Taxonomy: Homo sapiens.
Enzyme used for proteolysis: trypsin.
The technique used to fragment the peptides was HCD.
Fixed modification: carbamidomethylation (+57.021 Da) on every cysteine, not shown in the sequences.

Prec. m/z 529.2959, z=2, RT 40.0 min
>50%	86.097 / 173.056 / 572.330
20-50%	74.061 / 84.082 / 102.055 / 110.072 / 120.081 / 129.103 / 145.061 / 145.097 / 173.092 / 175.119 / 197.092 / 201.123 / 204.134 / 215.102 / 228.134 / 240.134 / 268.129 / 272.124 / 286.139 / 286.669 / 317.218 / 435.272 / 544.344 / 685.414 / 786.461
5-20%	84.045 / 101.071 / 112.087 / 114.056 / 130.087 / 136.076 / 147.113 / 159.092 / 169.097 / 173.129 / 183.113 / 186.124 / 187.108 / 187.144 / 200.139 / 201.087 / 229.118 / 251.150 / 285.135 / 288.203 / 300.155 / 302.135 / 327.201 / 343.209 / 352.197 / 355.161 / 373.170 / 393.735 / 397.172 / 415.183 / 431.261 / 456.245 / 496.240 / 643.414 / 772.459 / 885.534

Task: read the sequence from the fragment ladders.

Neutral mass 1056.577 Da (precursor m/z 529.2959, 2+).

Reading from the C-terminal end, the y series starts at water plus a proton (19.018):
y1 175.119: +156.101 = R
y2 288.203: +113.084 = L/I
y3 435.272: +147.069 = F
y4 572.330: +137.058 = H
y5 685.414: +113.084 = L/I
y6 786.461: +101.047 = T
y7 885.534: +99.073 = V
Delta (MH+ - last y): 172.05 = tentatively D + G, order unknown

b fragments, read from the N-terminus, starting with one proton (1.007):
b? 173.056: +172.049 = tentatively D + G, order unknown
b? 272.124: +99.068 = V
b? 373.170: +101.046 = T

These singly charged ions give only part of the sequence: [172.049 Da]VTLHFLR. L is written for L/I.

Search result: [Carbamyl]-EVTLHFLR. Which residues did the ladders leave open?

[Carbamyl]-E weighs 172.048, for the gap of 172.049.
Calculated mass 1056.572 Da; observed 1056.577 Da.

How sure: 99%
Peak annotations:
* 74.06 = Imm-T
* 84.05 = Imm-E-H2O
* 86.10 = Imm-L/I
* 102.06 = Imm-E
* 110.07 = Imm-H
* 112.09 = Imm-R-NH3
* 120.08 = Imm-F
* 145.06 = a1
* 173.06 = b1
* 173.13 = internal VT-CO
* 175.12 = y1
* 183.11 = internal VT-H2O
* 201.12 = internal VT
* 251.15 = internal LH
* 272.12 = b2
* 285.14 = internal HF
* 286.67 = y4++
* 288.20 = y2
* 343.21 = y5++
* 352.20 = internal TLH
* 355.16 = b3-H2O
* 373.17 = b3
* 393.74 = y6++
* 435.27 = y3
* 572.33 = y4
* 685.41 = y5
* 786.46 = y6
* 885.53 = y7